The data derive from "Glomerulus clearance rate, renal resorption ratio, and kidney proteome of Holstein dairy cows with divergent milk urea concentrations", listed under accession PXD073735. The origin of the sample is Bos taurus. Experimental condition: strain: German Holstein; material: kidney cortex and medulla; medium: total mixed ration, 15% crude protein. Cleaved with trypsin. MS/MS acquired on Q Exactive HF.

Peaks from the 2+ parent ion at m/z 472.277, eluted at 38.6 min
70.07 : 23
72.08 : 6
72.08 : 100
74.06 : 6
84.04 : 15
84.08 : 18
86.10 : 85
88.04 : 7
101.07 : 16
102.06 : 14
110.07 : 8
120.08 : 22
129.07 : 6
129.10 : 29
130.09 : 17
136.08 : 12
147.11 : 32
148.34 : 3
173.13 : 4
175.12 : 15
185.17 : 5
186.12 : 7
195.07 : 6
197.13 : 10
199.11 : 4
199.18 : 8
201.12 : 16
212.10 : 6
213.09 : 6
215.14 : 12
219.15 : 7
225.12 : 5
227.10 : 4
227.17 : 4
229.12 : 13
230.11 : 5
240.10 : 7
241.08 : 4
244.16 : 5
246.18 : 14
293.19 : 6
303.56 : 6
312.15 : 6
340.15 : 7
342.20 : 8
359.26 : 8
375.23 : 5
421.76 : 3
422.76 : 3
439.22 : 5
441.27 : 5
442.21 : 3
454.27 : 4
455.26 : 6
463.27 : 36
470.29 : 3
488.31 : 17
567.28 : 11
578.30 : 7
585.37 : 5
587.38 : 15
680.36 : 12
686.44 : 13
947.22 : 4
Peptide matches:
1. QEVVELVK, probability 0.99
Modified residues: none
Molecular formula: C42H74N10O14
Monoisotopic mass: 942.5386 Da
Matched intensity: 66%
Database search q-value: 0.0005
Protein's organism: Bos taurus
Residues the ladder does not order: Q1-E2
Labelled peaks:
V immonium	72.08
E-H2O immonium	84.04
K-NH3 immonium	84.08
L/I immonium	86.10
a1	101.07
E immonium	102.06
y1-H2O	129.10
y1-NH3	130.09
y1	147.11
int(EV-CO)	201.12
int(EV)	229.12
a2	230.11
b2-H2O	240.10
b2-NH3	241.08
y2	246.18
b3-NH3	340.15
int(VEL)	342.20
y3	359.26
b4-NH3	439.22
int(VVEL)	441.27
p-H2O(2+)	463.27
y4	488.31
b5-H2O	567.28
y5	587.38
b6-H2O	680.36
y6	686.44